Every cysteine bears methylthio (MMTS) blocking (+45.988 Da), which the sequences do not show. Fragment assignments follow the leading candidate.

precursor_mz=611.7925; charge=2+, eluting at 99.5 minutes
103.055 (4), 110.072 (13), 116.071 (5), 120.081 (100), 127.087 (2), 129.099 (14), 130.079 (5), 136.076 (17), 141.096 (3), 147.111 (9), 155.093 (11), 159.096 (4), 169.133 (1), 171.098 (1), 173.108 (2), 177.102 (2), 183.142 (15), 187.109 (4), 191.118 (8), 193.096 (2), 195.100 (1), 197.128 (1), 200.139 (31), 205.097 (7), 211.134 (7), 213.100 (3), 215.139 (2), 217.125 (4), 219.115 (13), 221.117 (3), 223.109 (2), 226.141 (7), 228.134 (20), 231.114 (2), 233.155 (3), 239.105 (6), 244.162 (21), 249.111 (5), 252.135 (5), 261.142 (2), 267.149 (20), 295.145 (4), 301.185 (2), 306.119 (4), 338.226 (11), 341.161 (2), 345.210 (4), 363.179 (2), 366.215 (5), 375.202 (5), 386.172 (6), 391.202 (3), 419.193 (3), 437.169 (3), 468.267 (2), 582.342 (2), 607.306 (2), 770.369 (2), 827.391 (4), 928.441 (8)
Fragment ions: y1 +K (147.111) | y2 +P (244.162) | y3 +T (345.210) | y5 +DF (607.306) | y6 +Y (770.369) | y7 +G (827.391) | y8 +T (928.441) | b2 +FF (295.145) | a2 (267.149) | immonium F (120.081) | immonium Y (136.076)
Peptide call: FFTGYDFTPK, probability 0.99
PTMs: none
Calculated mass: 1221.5706 Da
Intensity explained: 42%
Bonds covered: 7 of 9
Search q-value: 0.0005
Residues whose order the peaks leave open: D6-F7

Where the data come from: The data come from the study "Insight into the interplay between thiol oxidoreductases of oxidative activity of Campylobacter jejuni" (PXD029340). Source organism: Campylobacter jejuni subsp. jejuni 81116. Conditions of this sample: strain: 81116; genome: CP000814; material: cells; extract: periplasmic proteins (osmotic shock, TCA precipitation); medium: BHI with 5% fetal bovine serum; time: 16-18 h; setting: microaerobic, 37 °C. Protein digestion was performed with trypsin. MS used: Q Exactive.